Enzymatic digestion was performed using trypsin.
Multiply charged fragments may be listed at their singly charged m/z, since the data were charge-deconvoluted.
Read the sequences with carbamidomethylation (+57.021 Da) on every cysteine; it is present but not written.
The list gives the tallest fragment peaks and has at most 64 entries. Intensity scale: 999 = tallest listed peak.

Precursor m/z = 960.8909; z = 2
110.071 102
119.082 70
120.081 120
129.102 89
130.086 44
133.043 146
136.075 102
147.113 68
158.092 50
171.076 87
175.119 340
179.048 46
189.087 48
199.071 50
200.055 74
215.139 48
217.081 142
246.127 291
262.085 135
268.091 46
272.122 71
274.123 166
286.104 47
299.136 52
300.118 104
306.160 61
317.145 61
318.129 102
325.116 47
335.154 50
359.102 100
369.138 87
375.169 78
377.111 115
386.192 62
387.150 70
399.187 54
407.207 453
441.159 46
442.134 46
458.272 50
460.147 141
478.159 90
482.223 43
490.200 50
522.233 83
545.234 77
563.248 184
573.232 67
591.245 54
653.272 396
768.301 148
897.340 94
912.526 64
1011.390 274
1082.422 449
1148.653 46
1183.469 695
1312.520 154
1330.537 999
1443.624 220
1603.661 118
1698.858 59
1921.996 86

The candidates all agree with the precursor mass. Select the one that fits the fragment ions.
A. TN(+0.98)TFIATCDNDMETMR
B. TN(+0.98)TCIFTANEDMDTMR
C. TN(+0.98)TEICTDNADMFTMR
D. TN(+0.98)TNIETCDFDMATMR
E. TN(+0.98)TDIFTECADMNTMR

TN(+0.98)TCIFTANEDMDTMR (B). Matched b and y ions: 7 for A, 17 for B, 6 for C, 7 for D and 6 for E.

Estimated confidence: fairly confident, 90%
Peak identities: {"imm. F": 120.081, "imm. C(cam)": 133.043, "y(1)-NH3": 158.092, "y(1)": 175.119, "a(2)": 189.087, "b(2)-H2O": 199.071, "b(2)-NH3": 200.055, "b(2)": 217.081, "CI-CO internal": 246.127, "TC internal": 262.085, "CI internal": 274.123, "b(3)-H2O": 300.118, "y(2)": 306.160, "b(3)": 318.129, "N(+0.98)TC-H2O internal": 359.102, "TCI internal": 375.169, "N(+0.98)TC internal": 377.111, "y(3)": 407.207, "b(4)-H2O": 460.147, "b(4)": 478.159, "y(4)": 522.233, "a(5)": 563.248, "b(5)-H2O": 573.232, "b(5)": 591.245, "y(5)": 653.272, "y(6)": 768.301, "y(7)": 897.340, "y(8)": 1011.390, "y(9)": 1082.422, "y(10)": 1183.469, "y(11)-H2O": 1312.520, "y(11)": 1330.537, "y(12)": 1443.624, "y(13)": 1603.661}